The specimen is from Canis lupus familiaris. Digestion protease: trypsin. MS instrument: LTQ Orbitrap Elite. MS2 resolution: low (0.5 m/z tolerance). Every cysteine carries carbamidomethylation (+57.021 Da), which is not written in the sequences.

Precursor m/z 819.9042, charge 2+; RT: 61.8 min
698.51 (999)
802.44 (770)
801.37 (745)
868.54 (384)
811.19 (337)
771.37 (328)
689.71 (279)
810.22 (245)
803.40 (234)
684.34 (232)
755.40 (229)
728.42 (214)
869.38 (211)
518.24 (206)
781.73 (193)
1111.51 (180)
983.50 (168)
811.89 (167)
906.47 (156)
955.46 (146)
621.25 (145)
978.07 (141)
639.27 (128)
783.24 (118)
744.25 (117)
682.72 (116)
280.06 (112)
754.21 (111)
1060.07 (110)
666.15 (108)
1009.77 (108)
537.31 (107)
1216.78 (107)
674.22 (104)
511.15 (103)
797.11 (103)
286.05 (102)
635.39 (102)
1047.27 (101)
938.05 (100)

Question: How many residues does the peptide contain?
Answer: The peptide has 13 residues.

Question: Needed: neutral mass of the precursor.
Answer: That works out to 1637.794 Da: (m/z − 1.00728) × 2.

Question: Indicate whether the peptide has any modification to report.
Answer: No modifications to list.

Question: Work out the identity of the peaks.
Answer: y11 2+ (698.51), y7 (868.54), prec-H2O 2+ (811.19), b6 (771.37), y5 (684.34), y6 (755.40), y7 M+1 (869.38), y9 (1111.51), y8 (983.50), b8 (955.46), b5-NH3 (639.27), y4 (537.31), b4-NH3 (511.15)

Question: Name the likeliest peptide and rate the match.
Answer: NEQRQDIAFAYQR
P(correct): 99%